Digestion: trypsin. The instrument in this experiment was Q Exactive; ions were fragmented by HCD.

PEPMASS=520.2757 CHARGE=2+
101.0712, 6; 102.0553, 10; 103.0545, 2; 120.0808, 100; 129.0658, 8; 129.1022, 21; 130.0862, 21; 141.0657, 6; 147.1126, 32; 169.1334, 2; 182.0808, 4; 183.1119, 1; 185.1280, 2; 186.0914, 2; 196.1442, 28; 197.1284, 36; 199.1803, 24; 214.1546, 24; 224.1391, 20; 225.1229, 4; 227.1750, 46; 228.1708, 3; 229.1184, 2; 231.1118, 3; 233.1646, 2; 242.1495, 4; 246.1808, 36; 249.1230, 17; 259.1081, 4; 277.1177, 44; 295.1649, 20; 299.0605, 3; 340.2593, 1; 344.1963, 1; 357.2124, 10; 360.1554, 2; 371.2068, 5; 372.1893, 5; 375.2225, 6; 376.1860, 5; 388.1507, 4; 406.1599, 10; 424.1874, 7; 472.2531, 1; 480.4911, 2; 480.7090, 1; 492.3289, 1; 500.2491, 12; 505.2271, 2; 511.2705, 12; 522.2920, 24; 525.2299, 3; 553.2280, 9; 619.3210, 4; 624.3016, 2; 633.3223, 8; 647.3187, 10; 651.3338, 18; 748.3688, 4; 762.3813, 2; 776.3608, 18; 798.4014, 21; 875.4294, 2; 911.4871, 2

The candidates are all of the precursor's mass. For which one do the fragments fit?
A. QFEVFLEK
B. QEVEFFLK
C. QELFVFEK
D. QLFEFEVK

Option D: QLFEFEVK. For the b and y ions, the match counts are 2 for A, 2 for B, 3 for C and 8 for D.

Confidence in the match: very strong
Peak assignments: [(120.0808, "F immonium"), (277.1177, "int(FE)"), (246.1808, "y2"), (147.1126, "y1"), (214.1546, "a2"), (522.2920, "y4"), (798.4014, "y6"), (130.0862, "y1-17"), (129.1022, "y1-18"), (224.1391, "b2-18"), (776.3608, "b6-18"), (651.3338, "y5"), (249.1230, "int(FE-28)"), (500.2491, "b4-18"), (511.2705, "parent-18^2"), (647.3187, "b5-18"), (357.2124, "y3-18"), (102.0553, "E immonium"), (406.1599, "int(EFE)"), (553.2280, "int(FEFE)"), (633.3223, "y5-18"), (424.1874, "int(FEF)"), (375.2225, "y3"), (101.0712, "a1"), (371.2068, "b3-18"), (376.1860, "int(FEV)"), (372.1893, "b3-17"), (259.1081, "int(FE-18)"), (225.1229, "b2-17"), (388.1507, "int(EFE-18)"), (242.1495, "b2"), (228.1708, "y2-18"), (911.4871, "y7"), (229.1184, "int(EV)"), (875.4294, "b7-18"), (505.2271, "int(EFEV)")]